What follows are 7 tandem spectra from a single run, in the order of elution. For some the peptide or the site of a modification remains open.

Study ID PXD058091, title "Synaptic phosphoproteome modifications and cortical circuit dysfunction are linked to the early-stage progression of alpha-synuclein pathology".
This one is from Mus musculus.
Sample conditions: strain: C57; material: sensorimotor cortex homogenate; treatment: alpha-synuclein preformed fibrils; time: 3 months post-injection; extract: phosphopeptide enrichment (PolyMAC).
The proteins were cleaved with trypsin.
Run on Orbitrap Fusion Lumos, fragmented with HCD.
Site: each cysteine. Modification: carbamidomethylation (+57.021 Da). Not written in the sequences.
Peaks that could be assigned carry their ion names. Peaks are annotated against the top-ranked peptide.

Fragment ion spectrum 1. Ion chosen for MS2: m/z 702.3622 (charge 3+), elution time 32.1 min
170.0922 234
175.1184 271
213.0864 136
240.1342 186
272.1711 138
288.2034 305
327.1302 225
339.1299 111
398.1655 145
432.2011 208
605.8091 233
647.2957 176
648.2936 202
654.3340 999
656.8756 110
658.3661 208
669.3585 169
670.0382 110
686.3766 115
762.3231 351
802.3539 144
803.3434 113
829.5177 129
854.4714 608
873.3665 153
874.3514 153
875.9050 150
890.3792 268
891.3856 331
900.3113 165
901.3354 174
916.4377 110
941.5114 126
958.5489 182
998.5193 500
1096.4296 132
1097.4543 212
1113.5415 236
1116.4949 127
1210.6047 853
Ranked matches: no reliable match

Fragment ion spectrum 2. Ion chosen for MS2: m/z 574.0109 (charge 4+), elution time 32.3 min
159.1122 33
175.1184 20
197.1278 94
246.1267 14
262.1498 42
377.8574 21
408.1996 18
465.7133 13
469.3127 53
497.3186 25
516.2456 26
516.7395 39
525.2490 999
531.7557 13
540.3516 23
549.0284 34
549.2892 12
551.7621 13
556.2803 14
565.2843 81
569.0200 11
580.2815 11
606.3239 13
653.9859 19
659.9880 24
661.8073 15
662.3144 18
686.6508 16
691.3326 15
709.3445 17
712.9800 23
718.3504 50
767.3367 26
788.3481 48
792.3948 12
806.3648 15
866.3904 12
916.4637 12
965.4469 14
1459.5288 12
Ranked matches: no peptide assigned

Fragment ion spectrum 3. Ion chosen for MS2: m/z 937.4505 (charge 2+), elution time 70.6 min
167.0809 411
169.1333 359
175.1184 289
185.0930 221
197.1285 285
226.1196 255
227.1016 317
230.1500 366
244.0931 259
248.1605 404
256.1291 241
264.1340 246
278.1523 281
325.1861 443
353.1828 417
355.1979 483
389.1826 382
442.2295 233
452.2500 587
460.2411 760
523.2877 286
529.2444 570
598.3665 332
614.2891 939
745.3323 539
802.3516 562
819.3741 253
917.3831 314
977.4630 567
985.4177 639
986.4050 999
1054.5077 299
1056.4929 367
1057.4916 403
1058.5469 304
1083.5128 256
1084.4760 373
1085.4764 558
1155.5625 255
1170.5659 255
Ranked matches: not identified

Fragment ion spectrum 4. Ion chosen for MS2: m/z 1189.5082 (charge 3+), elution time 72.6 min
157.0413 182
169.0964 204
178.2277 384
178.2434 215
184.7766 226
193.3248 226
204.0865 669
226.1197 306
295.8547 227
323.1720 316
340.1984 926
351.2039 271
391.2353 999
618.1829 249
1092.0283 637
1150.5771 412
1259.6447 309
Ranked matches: unidentified

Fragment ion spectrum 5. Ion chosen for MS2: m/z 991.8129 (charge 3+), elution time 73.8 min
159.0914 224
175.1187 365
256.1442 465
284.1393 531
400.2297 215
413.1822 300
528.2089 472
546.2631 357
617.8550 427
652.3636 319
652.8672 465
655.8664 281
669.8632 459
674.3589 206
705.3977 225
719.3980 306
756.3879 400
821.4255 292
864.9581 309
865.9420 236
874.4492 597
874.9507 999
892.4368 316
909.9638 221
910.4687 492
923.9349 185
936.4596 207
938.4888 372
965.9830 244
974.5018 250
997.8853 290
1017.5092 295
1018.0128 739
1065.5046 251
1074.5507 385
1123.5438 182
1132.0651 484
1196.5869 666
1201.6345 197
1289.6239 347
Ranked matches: no reliable match

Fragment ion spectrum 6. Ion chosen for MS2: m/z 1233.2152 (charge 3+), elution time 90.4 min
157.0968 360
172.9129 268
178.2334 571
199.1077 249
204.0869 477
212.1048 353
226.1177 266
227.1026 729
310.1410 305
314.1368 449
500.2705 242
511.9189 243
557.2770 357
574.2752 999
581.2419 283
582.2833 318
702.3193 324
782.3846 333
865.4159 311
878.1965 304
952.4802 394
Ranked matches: no confident match

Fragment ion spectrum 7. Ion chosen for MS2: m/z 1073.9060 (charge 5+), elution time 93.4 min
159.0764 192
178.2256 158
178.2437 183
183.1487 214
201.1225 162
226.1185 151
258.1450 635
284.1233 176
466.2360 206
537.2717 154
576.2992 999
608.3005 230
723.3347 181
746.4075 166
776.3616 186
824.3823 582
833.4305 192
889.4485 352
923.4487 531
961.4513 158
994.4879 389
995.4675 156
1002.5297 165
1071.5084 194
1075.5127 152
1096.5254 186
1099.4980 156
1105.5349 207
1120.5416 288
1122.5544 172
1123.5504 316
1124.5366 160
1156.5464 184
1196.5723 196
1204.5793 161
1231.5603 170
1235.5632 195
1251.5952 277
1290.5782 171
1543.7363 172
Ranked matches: none found